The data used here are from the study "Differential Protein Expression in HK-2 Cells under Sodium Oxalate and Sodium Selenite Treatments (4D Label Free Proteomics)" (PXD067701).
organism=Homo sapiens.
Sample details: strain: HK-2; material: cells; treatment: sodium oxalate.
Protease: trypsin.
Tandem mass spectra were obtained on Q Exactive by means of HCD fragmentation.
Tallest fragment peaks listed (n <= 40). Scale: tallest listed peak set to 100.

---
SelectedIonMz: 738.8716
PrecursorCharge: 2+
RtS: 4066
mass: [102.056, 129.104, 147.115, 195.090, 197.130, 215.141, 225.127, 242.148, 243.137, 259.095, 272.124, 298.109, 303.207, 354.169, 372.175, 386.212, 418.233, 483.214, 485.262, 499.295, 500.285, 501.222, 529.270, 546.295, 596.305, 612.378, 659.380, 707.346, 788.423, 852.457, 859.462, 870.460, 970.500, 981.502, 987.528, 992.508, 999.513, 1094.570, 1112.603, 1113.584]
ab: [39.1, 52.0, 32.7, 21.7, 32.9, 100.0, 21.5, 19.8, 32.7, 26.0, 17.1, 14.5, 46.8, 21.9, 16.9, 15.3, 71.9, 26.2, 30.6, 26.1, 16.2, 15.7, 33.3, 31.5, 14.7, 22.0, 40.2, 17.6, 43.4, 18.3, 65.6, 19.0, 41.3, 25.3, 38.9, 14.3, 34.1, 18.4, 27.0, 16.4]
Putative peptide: no reliable match
Measured neutral mass: 1475.729 Da